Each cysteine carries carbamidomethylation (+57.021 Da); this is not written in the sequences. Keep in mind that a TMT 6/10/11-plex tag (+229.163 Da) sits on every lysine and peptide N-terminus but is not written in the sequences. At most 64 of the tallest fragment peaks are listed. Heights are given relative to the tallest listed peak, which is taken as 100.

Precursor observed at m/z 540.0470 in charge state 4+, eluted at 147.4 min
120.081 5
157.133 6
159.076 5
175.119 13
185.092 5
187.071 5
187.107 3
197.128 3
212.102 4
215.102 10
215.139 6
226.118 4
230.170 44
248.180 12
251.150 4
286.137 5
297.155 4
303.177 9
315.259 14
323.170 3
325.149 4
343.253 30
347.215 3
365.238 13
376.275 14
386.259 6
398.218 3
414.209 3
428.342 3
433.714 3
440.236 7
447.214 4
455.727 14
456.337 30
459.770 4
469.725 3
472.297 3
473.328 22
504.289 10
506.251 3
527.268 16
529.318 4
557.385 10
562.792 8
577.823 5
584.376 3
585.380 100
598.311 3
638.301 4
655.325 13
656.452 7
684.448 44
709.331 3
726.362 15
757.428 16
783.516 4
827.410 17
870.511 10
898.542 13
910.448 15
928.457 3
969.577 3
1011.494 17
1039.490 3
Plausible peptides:
1) IIEVVDAIM[+15.9949]TTAQSHQR (0.90)
Modified residues: oxidation on M9 | Elemental formula: C89[13C]4H158N25[15N]O30S | Explained intensity: 70% | From protein: ATP-dependent 6-phosphofructokinase, platelet type (PFKP, Q01813) | Residues: 194-210 | Taxon: Homo sapiens | Measured neutral mass: 2156.159 Da | Order taken from the database: I8-M9
What each peak is: 159.076 -> internal-DA-CO; 175.119 -> y1; 187.071 -> internal-DA; 187.107 -> internal-VD-CO; 215.102 -> internal-VD; 230.170 -> whole tag; 286.137 -> internal-VDA; 303.177 -> y2; 315.259 -> a1; 343.253 -> b1; 414.209 -> y7^2+; 428.342 -> a2; 440.236 -> y3; 455.727 -> y8-H2O^2+; 456.337 -> b2; 527.268 -> y4; 557.385 -> a3; 585.380 -> b3; 638.301 -> y5-NH3; 655.325 -> y5; 656.452 -> a4; 684.448 -> b4; 709.331 -> y6-NH3; 726.362 -> y6; 783.516 -> b5; 827.410 -> y7; 898.542 -> b6; 910.448 -> y8-H2O; 928.457 -> y8; 969.577 -> b7; 1011.494 -> y9-CH4SO

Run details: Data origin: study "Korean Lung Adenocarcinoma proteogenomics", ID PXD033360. Taxon: Homo sapiens. Proteogenomic study of lung adenocarcinoma in never-smokers lacking EGFR and ALK alterations, integrating genome, transcriptome and TMT-based proteome and phosphoproteome of tumors and adjacent normal tissue. Tumors were classified into proliferation, immune, angiogenesis and metabolism subgroups with distinct outcomes. Each run is one high-pH fraction of a TMT 10-plex set mixing several patients' samples. Recorded for this sample: material: lung tissue; clinical group: never-smoker lung adenocarcinoma without EGFR or ALK alteration; extract: tryptic peptides, high-pH reversed-phase fraction, global proteome; fraction: 21. The proteins had been digested by trypsin. Fragmentation by HCD; spectra measured on Q Exactive.